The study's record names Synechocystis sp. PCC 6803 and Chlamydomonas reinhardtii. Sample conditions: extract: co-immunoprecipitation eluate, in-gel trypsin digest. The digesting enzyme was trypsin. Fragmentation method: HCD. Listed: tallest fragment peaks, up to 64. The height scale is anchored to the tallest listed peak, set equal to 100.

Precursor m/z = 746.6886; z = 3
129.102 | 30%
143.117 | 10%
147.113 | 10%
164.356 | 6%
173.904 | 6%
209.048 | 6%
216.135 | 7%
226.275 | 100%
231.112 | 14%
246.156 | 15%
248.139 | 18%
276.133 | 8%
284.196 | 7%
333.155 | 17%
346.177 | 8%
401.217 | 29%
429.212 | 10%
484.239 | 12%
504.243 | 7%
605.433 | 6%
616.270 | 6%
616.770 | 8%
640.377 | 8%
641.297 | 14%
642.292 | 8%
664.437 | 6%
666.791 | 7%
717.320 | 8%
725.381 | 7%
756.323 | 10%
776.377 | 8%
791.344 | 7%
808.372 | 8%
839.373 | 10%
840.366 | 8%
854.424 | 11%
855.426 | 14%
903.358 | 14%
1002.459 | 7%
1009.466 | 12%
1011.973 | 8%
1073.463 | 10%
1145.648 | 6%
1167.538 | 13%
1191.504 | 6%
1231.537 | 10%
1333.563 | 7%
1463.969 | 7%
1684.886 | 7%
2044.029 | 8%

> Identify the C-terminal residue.
Residue: arginine (R).

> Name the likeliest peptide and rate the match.
QFGIIVM[Oxidation]TTSAGIM[Oxidation]DHEEAR
Confidence: firm
Competing matches: none close

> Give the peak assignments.
246.16,y2
504.24,y4
641.30,y5
756.32,y6
903.36,y7
1073.46,y9
1231.54,y11
616.27,y11(2+)
666.79,y12(2+)
717.32,y13(2+)
840.37,y15(2+)
276.13,b2
333.16,b3
1009.47,y9-64
1167.54,y11-64
808.37,y15-64(2+)
429.21,b4-17
640.38,b6-18
248.14,a2
284.20,internal GII
616.77,y11(2+)+i